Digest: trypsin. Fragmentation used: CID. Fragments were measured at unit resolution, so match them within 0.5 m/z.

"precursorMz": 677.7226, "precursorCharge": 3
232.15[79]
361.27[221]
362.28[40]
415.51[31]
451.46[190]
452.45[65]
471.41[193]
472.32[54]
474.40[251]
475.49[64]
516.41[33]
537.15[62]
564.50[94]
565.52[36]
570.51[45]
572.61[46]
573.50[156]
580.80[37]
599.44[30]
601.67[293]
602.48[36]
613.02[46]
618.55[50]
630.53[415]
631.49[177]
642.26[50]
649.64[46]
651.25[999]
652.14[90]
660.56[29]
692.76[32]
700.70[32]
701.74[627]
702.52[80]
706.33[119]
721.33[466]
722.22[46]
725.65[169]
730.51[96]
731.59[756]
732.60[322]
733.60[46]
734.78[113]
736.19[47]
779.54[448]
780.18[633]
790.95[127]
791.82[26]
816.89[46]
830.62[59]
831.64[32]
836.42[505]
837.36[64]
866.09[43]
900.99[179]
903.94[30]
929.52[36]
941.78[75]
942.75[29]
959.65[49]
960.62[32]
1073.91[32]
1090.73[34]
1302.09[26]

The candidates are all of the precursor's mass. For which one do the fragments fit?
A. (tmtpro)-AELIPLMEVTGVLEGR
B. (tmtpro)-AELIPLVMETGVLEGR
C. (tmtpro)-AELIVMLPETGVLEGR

A fits best.

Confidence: 0.99
Ions assigned:
y2 232.15
y3 361.27
y4 474.40
y5 573.50
y6 630.53
y8 830.62
y9 959.65
y10 1090.73
b3 618.55
b6 941.78
b8++ 601.67
b10++ 701.74
b12++ 779.54
b13++ 836.42
b14++ 900.99
b11-H2O++ 721.33
y9-H2O++ or b6++ 471.41
b9++ or y12++ 651.25
b4 or y7 731.59
y3 isotope 362.28
y4 isotope 475.49
y6 isotope 631.49
y8 isotope 831.64
b6 isotope 942.75
y9 isotope 960.62